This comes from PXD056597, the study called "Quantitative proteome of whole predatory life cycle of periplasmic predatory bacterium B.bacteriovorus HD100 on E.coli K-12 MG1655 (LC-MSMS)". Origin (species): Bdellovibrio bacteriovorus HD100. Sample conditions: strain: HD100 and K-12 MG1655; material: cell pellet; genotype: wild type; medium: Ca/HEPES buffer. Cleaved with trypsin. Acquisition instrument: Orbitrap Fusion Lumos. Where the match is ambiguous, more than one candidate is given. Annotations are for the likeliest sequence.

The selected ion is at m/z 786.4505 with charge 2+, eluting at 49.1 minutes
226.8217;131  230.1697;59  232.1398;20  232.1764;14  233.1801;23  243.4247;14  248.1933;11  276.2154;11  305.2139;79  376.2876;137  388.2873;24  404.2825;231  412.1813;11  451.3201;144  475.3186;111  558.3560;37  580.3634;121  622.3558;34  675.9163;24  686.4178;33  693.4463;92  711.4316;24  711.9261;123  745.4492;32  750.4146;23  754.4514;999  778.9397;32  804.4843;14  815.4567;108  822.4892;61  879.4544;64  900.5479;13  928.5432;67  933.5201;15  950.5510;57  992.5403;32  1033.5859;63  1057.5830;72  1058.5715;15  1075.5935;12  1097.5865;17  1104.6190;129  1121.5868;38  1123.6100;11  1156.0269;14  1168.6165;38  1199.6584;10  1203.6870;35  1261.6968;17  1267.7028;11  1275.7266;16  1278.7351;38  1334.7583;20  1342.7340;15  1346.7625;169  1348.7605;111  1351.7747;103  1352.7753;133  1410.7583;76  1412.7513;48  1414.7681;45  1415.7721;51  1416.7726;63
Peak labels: 451.3201 = y(1) +K(+304.21), 580.3634 = y(2) +E, 693.4463 = y(3) +I, 822.4892 = y(4) +E, 950.5510 = y(5) +Q, 1097.5865 = y(6) +M(+15.99), 1168.6165 = y(7) +A, 404.2825 = b(1) +(+304.21)-V, 475.3186 = b(2) +A, 622.3558 = b(3) +M(+15.99), 750.4146 = b(4) +Q, 879.4544 = b(5) +E, 992.5403 = b(6) +I, 1121.5868 = b(7) +E, 804.4843 = y(4)-H2O, 933.5201 = y(5)-NH3, 1033.5859 = y(6)-CH4SO, 1104.6190 = y(7)-CH4SO, 558.3560 = b(3)-CH4SO, 686.4178 = b(4)-CH4SO, 815.4567 = b(5)-CH4SO, 928.5432 = b(6)-CH4SO, 1057.5830 = b(7)-CH4SO, 376.2876 = a(1), 754.4514 = precursor-CH4SO(2+), 305.2139 = intact tag
Best hit: (+304.21)-VAM(+15.99)QEIEK(+304.21) (very strong, 99%)
PTMs: a TMTpro tag on the N-terminus, oxidation on M3 and a TMTpro tag on K8 | Mass error: -1.4 ppm | Bond coverage: 7 of 7 | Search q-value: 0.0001 | Protein: Cytochrome-c oxidase fixP chain (fixP, Q6MK03) | Neutral mass: 1570.886 Da | Stretches of unproven order: none